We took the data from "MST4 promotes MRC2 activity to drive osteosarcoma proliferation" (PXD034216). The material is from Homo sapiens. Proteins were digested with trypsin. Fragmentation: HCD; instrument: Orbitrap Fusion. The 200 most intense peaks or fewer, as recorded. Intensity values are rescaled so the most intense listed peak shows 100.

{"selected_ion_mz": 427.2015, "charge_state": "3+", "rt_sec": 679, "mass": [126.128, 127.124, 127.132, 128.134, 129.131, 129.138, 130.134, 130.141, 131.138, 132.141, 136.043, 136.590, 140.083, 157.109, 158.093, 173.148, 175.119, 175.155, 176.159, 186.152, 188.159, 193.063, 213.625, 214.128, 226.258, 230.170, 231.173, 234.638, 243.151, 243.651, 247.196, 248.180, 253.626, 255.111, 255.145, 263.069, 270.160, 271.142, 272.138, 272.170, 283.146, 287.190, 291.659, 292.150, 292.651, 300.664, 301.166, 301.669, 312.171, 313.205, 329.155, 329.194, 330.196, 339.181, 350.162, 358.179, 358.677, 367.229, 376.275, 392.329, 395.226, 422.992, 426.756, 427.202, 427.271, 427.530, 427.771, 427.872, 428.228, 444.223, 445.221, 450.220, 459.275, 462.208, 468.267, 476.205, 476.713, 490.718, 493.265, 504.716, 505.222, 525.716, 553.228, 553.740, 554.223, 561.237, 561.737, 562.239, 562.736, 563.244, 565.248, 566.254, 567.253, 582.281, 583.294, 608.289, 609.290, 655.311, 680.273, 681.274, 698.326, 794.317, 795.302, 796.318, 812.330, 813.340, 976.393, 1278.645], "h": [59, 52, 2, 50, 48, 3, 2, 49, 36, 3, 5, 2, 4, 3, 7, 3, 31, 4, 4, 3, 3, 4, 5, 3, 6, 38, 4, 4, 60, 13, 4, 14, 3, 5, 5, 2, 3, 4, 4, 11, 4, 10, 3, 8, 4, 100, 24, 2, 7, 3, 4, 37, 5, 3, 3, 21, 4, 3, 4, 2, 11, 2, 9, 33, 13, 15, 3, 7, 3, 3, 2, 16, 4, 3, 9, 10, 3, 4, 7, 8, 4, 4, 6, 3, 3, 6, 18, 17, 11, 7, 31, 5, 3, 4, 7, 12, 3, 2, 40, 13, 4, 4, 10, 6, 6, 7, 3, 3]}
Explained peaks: y1 +R 175.119 | y2 +P 272.170 | y2++ 136.590 | y3 +G 329.194 | y4++ +R 243.151 | y5++ +D 300.664 | y6++ +D 358.179 | b1 +(+229.16)-G 287.190 | b2 +M(+31.99) 450.220 | b3 +D 565.248 | b4 +D 680.273 | b5 +D 795.302 | b6++ +R 476.205 | b7++ +G 504.716 | y1-H2O 157.109 | y1-NH3 158.093 | y2-NH3 255.145 | y4-NH3 468.267 | y4-NH3++ 234.638 | y5-NH3 583.294 | y5-H2O++ 291.659 | y5-NH3++ 292.150 | y6-NH3 698.326 | y7-NH3 813.340 | precursor+++ 427.202 | internal RG 214.128 | internal DRG 329.155 | tag ion 230.170 | tag reporter 126.128 | tag reporter 127.124 | tag reporter 127.132 | tag reporter 128.134 | tag reporter 129.131 | tag reporter 129.138 | tag reporter 130.134 | tag reporter 130.141 | tag reporter 131.138 | tag reporter 13C 132.141 | tag ion 13C 231.173 | y4++ 13C 243.651 | y5-NH3++ 13C 292.651 | y5++ 13C 301.166 | y5++ 13C2 301.669 | y3 13C 330.196 | y6++ 13C 358.677 | b7++ 13C 505.222 | b3 13C 566.254 | b3 13C2 567.253 | b4 13C 681.274
Assignment: (+229.16)-GM(+31.99)DDDRGPR
Match probability: 90%
Mods: a TMT 6/10/11-plex tag on the N-terminus and dioxidation on M2 | Molecular formula: C46[13C]4H83N16[15N]O20S | Theoretical neutral mass: 1278.5826 Da | Intensity explained: 74% | Backbone bonds with an ion: 8 of 8 | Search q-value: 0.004 | Protein match: Eukaryotic translation initiation factor 3 subunit A (EIF3A, Q14152) | Neutral mass: 1278.583 Da